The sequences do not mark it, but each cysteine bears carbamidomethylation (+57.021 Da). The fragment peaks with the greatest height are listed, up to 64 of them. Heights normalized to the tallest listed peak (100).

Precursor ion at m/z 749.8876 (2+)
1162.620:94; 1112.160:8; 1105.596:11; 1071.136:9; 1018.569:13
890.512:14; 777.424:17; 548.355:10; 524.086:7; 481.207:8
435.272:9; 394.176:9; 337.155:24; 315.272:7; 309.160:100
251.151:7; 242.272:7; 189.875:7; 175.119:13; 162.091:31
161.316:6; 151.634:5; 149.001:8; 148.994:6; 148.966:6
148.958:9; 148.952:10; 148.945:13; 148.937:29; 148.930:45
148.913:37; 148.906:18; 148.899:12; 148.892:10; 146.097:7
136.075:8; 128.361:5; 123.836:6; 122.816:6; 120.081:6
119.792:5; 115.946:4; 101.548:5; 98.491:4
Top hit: [Delta:H(2)C(2)]-FYGSQINDIFIR
Probability: 0.80
Could also be: anything else, probability 0.20
Observed mass: 1497.761 Da
Matched peaks:
ion	m/z
y1+ +R	175.119
y3+ +FI	435.272
y4+ +I	548.355
y6+ +ND	777.424
y7+ +I	890.512
y8+ +Q	1018.569
y9+ +S	1105.596
y10+ +G	1162.620
b2+ +[Delta:H(2)C(2)]-FY	337.155
b3+ +G	394.176
b4+ +S	481.207
a1+	146.097
a2+	309.160
imm(F)	120.081
imm(Y)	136.075

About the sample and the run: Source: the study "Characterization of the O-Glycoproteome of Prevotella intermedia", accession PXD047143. Organism(s): Prevotella intermedia ATCC 25611 = DSM 20706. The sample: strain: ATCC 25611. The enzyme used for digestion was trypsin. For these measurements the instrument was Orbitrap Fusion Lumos.